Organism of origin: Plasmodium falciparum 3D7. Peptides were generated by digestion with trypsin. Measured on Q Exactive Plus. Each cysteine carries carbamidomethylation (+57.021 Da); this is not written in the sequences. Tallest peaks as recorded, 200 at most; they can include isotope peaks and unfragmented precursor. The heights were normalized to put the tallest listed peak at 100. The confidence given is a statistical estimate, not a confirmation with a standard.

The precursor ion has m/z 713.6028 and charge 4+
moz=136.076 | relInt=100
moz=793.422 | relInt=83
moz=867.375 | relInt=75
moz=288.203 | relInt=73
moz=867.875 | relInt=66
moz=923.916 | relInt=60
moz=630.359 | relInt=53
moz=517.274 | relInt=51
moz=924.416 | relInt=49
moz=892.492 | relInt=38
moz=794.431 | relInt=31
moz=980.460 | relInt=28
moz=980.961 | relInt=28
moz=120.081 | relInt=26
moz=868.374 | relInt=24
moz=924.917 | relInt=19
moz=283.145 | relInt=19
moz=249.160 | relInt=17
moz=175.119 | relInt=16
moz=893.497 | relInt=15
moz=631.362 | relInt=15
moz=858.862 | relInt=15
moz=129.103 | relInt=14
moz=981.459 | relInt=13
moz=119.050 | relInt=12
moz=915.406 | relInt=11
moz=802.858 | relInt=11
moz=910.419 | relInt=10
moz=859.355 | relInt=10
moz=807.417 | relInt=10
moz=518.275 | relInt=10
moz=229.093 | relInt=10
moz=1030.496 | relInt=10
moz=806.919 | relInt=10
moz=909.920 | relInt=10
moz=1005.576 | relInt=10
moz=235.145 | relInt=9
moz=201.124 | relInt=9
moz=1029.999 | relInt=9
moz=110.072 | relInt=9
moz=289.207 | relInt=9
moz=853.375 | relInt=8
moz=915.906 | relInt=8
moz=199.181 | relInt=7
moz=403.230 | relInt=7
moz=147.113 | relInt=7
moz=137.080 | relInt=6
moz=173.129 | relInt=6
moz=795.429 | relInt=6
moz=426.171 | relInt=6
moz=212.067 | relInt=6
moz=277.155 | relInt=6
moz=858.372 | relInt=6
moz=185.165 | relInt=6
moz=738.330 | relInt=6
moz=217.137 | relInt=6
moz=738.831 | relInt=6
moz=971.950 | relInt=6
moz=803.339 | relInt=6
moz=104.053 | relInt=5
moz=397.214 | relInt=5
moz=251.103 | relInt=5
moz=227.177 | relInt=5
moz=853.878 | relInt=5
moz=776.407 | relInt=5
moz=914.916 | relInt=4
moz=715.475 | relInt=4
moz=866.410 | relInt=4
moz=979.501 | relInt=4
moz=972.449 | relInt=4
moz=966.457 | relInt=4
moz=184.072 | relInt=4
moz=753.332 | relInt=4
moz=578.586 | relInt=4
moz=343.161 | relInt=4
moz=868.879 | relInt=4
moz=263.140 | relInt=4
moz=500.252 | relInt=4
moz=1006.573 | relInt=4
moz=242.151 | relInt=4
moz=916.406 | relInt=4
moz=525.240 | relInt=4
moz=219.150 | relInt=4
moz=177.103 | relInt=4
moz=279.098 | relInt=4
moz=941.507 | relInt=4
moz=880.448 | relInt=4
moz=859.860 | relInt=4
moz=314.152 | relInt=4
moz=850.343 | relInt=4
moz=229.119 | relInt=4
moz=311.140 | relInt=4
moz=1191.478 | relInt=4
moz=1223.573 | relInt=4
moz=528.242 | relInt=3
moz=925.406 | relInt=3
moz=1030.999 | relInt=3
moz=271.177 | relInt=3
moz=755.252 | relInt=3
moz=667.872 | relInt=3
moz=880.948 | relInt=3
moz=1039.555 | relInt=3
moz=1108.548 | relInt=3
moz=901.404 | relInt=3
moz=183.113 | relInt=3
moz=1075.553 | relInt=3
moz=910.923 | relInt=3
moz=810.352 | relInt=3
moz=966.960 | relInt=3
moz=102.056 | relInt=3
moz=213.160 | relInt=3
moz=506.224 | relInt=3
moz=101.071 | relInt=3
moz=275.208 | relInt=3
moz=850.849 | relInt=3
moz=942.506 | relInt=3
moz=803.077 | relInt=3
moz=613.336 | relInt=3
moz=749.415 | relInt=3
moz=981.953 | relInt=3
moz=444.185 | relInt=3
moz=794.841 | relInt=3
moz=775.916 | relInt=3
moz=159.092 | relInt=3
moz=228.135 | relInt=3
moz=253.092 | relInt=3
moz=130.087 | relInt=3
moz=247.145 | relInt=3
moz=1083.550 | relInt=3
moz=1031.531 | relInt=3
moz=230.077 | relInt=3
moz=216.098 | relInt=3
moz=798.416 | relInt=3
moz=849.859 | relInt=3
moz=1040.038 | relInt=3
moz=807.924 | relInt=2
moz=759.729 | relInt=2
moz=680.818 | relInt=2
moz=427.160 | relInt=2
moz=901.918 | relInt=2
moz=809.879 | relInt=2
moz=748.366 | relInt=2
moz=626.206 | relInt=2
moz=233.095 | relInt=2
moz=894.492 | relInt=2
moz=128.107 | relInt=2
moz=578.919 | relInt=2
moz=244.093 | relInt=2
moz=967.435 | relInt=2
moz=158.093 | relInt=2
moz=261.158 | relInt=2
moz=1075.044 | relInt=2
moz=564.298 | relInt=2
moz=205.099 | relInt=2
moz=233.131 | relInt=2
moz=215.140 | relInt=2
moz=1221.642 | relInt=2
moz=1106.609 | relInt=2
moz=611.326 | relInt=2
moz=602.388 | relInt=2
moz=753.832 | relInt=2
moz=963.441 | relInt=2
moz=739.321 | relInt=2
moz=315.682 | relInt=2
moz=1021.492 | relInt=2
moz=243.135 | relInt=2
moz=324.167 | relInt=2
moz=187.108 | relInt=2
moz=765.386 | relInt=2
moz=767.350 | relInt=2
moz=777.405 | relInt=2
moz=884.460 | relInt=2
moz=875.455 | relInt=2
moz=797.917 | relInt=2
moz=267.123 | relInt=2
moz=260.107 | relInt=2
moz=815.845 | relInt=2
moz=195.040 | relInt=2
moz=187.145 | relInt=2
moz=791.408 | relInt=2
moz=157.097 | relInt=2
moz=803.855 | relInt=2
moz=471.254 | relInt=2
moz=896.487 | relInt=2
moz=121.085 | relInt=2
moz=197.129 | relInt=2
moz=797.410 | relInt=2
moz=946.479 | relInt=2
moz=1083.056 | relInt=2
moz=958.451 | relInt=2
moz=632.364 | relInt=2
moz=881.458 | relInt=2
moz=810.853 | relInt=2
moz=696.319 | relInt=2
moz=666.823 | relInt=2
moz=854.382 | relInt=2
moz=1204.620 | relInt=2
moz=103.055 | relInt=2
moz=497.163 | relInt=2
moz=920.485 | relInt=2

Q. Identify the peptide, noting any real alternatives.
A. NNNTVSHVIEDHDEEILVYLNDIR, probability 99%

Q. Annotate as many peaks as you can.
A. imm. E (102.056), imm. H (110.072), imm. Y (136.076), imm. Y iso1 (137.080), y_1-NH3 (158.093), int. TV-CO (173.129), y_1 (175.119), int. TV-H2O (183.113), int. VI-CO (185.165), int. VS (187.108), int. IL-CO (199.181), int. TV (201.124), b_2-NH3 (212.067), int. VI (213.160), int. IE-CO (215.140), int. NT (216.098), int. IL (227.177), int. LN (228.135), b_2 (229.093), int. DI (229.119), int. ND (230.077), int. VY-CO (235.145), int. IE (243.135), int. YL-CO (249.160), int. DH (253.092), int. VY (263.140), y_2-NH3 (271.177), int. YL (277.155), y_2 (288.203), y_2 iso1 (289.207), y_5++ (315.682), int. VSH (324.167), int. LND (343.161), y_6++ (397.214), y_3 (403.230), b_4-H2O (426.171), b_4-NH3 (427.160), b_4 (444.185), int. EDHD (497.163), y_4-NH3 (500.252), int. YLND (506.224), y_4 (517.274), y_4 iso1 (518.275), b_5-H2O (525.240), b_15+++ (578.586), b_15+++ iso1 (578.919), y_5-NH3 (613.336), y_5 (630.359), y_5 iso1 (631.362), y_5 iso2 (632.364), b_12++ (680.818), b_13++ (738.330), b_13++ iso1 (738.831), b_7 (767.350), y_6 (793.422), y_6 iso1 (794.431), y_6 iso2 (795.429), b_14++ (802.858), b_15-H2O++ (858.372), b_15-NH3++ (858.862), b_8 (866.410), b_15++ (867.375), b_15++ iso1 (867.875), b_15++ iso2 (868.374), b_15++ iso3 (868.879), y_7 (892.492), y_7 iso1 (893.497), b_16-H2O++ (914.916), b_16-NH3++ (915.406), b_16-NH3++ iso1 (915.906), b_16-NH3++ iso2 (916.406), b_16++ (923.916), b_16++ iso1 (924.416), b_16++ iso2 (924.917), b_17-NH3++ (971.950), b_17-NH3++ iso1 (972.449), b_9 (979.501), b_17++ (980.460), b_17++ iso1 (980.961), b_17++ iso2 (981.459), b_17++ iso3 (981.953), y_8 (1005.576), y_8 iso1 (1006.573), b_18++ (1029.999), b_18++ iso1 (1030.496), b_18++ iso2 (1030.999), b_10 (1108.548), y_20++ (1204.620), b_11 (1223.573)

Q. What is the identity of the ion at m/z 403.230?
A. The signal at m/z 403.230 corresponds to y_3, namely the last 3 residues (DIR), charge 1+.